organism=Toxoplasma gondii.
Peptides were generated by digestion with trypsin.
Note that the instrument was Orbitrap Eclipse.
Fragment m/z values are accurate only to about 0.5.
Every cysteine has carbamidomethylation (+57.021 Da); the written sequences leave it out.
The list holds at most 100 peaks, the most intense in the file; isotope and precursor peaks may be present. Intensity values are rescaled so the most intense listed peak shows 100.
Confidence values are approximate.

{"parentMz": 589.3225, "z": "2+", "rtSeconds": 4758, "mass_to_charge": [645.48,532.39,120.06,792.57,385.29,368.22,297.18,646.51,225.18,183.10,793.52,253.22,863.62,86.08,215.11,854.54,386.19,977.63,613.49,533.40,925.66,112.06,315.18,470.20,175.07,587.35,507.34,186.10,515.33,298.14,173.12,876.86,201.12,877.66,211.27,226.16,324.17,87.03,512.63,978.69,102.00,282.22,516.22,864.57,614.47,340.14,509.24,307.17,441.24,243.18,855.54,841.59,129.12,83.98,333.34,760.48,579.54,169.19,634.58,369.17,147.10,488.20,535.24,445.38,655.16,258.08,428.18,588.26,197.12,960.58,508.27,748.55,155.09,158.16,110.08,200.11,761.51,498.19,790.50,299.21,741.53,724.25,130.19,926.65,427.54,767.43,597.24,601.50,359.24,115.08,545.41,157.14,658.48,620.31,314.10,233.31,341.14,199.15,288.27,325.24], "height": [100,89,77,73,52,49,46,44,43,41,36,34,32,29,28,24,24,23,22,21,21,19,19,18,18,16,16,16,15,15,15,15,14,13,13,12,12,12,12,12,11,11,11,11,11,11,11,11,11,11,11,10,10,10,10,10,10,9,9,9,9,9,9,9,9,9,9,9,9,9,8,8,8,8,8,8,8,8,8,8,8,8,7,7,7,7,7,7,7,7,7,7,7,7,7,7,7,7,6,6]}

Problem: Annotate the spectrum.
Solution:
* 86.08 = L/I immonium
* 120.06 = F immonium
* 157.14 = y1-H2O
* 158.16 = y1-NH3
* 173.12 = a2
* 175.07 = y1
* 183.10 = b2-H2O
* 201.12 = b2
* 288.27 = y2
* 297.18 = b3-H2O
* 315.18 = b3
* 368.22 = b4-H2O
* 385.29 = y3
* 386.19 = b4
* 515.33 = b5-H2O or y4-NH3
* 532.39 = y4
* 533.40 = y4 isotope
* 645.48 = y5
* 646.51 = y5 isotope
* 792.57 = y6
* 863.62 = y7
* 864.57 = y7 isotope
* 960.58 = y8-NH3
* 977.63 = y8
* 978.69 = y8 isotope

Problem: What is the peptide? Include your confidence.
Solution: {"EANAFLFPLR": 0.99}

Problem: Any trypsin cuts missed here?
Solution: It has none.